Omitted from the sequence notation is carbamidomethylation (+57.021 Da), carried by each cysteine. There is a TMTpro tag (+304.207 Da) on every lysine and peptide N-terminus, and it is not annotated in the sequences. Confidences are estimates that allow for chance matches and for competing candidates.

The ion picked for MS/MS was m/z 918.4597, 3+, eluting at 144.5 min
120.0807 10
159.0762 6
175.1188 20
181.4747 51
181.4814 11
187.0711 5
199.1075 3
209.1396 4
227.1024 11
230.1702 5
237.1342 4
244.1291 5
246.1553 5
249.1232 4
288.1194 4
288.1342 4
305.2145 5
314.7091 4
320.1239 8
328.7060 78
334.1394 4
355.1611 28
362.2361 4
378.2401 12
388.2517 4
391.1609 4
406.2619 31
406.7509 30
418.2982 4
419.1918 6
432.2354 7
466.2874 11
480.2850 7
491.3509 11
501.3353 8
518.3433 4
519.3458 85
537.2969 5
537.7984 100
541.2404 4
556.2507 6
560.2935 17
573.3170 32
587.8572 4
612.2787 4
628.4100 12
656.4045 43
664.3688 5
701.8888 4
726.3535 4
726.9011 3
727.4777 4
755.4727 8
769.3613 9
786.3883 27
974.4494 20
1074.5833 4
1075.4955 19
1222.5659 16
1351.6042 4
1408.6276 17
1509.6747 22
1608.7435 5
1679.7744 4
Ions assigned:
F immonium	120.08
internal TG	159.08
y1	175.12
internal DA	187.07
internal PE-CO	199.11
internal HV-CO	209.14
internal PE	227.10
internal HV	237.13
y2	246.16
internal FT	249.12
internal TGE	288.12
tag ion	305.21
internal GFD	320.12
b3++	328.71
internal FDA	334.14
internal PEQ	355.16
b4++	378.24
internal GFDA	391.16
b1	406.26
b5++	406.75
internal VGFD	419.19
y3	432.24
b6++	480.29
a2	491.35
b2-H2O	501.34
b2	519.35
b7++	537.80
internal PEQW	541.24
y4	560.29
b8++	573.32
internal PEQWA	612.28
a3	628.41
b3	656.40
b10-H2O++	664.37
b11++	701.89
a4	727.48
b4	755.47
y6-NH3	769.36
y6	786.39
y8	974.45
b7	1074.58
y9	1075.50
y10	1222.57
y11	1351.60
y12	1408.63
y13	1509.67
y14	1608.74
y15	1679.77
Proposed peptide: TIHVGFDAVTGEFTGMPEQWAR
P(correct): 99%
Calculated monoisotopic mass: 2752.3604 Da
Mass error: -1.1 ppm
Bonds covered: 19 of 21
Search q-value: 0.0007
Measured neutral mass: 2752.357 Da

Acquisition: The study covers Homo sapiens and Mus musculus. Sample conditions: run type: fraction series; material: hippocampus; tmt channels: wild type and Crbn knockout mice (4 each); fraction: 14. Proteins were cut into peptides with trypsin. Which instrument and fragmentation? Orbitrap Eclipse and HCD.